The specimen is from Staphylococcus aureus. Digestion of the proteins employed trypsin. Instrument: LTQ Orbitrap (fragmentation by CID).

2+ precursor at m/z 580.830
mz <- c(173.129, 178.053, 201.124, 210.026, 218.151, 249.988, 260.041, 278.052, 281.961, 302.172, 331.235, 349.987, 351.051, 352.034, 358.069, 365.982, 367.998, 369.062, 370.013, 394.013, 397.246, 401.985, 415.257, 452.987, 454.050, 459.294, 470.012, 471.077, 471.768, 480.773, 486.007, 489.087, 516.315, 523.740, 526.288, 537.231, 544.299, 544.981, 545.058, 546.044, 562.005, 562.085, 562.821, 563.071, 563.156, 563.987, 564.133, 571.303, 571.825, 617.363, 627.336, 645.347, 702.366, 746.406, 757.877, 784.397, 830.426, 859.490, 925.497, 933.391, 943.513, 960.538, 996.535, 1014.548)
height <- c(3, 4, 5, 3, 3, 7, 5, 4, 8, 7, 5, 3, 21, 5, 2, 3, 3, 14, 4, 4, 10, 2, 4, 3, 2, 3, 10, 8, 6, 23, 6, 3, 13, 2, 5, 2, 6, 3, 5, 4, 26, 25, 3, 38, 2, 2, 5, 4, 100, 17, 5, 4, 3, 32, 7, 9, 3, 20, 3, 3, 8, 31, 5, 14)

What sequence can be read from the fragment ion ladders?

The precursor at m/z 580.830, charge 2+, has a neutral mass of 1159.645 Da.

Reading the y ions from the C-terminus, with water plus a proton (19.018) as the start:
y2 218.151: +199.133 = maybe A + K; order not shown
y3 331.235: +113.084 = L/I
y4 459.294: +128.059 = Q
y5 516.315: +57.021 = G
y6 617.363: +101.048 = T
y7 746.406: +129.043 = E
y8 859.490: +113.084 = L/I
y9 960.538: +101.048 = T
Subtracting the last y ion from MH+: 200.11 = maybe L/I + S, or T + V; order not shown

Starting from a proton (1.007), the b series reads from the N-terminus:
b2 201.124: +200.117 = maybe L/I + S, or T + V; order not shown
b3 302.172: +101.048 = T
b4 415.257: +113.085 = L/I
b5 544.299: +129.042 = E
b6 645.347: +101.048 = T
b7 702.366: +57.019 = G
b8 830.426: +128.060 = Q
b9 943.513: +113.087 = L/I
b10 1014.548: +71.035 = A
From the final b ion to the full peptide (MH+, water subtracted): 128.09 = K

These steps get as far as [200.117]TLETGQLAK, leaving the gaps open. L is written for L/I.

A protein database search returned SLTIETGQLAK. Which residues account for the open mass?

200.117 Da is SL, whose residues add up to 200.116.
The whole peptide comes to 1159.645 Da, against 1159.645 measured.

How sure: high
Ions assigned:
ion	m/z
a2	173.129
b2	201.124
y2	218.151
b3	302.172
y3	331.235
b4-H2O	397.246
b4	415.257
y4	459.294
y9-H2O++	471.768
y9++	480.773
y5	516.315
b5-H2O	526.288
b5	544.299
precursor-H2O++	571.825
y6	617.363
b6-H2O	627.336
b6	645.347
b7	702.366
y7	746.406
b8	830.426
y8	859.490
b9-H2O	925.497
b9	943.513
y9	960.538
b10-H2O	996.535
b10	1014.548